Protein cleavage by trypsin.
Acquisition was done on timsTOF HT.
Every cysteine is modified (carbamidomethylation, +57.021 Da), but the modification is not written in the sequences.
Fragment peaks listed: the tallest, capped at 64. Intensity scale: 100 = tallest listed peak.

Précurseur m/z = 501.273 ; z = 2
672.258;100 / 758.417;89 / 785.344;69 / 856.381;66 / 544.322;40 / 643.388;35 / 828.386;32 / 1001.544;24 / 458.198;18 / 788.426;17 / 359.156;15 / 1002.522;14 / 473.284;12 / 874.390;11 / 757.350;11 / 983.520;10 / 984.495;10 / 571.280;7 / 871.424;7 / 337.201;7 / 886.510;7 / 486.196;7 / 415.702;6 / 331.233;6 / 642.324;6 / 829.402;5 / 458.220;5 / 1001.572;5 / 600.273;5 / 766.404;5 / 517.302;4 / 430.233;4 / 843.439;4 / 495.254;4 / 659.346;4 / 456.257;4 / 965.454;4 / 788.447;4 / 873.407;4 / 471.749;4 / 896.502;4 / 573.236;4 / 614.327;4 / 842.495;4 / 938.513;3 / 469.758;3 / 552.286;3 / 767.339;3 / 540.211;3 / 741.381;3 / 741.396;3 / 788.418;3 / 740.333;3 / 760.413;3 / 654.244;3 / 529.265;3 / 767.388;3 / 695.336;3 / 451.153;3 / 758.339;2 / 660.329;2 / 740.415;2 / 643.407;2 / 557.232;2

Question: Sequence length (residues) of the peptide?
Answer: 9 residues in total.

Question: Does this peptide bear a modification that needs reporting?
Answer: No, nothing to report.

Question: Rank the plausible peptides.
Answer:
* DKDVANAIR - 99%

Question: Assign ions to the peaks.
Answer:
| m/z | ion |
|---|---|
| 473.284 | y4 |
| 544.322 | y5 |
| 643.388 | y6 |
| 758.417 | y7 |
| 886.510 | y8 |
| 359.156 | b3 |
| 458.220 | b4 |
| 529.265 | b5 |
| 456.257 | y4-NH3 |
| 741.396 | y7-NH3 |
| 430.233 | a4 |
| 1001.544 | parent |

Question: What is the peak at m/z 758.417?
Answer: At m/z 758.417 the ion is y7, which denotes the last 7 residues (DVANAIR), charge 1+.

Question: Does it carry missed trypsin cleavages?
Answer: 1, C-terminal to K2.

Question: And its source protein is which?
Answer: Peptidase S8 (D1632_14605, A0A3M7L7S0), residues 341 to 349 (not unique: other genes encoding it, 1).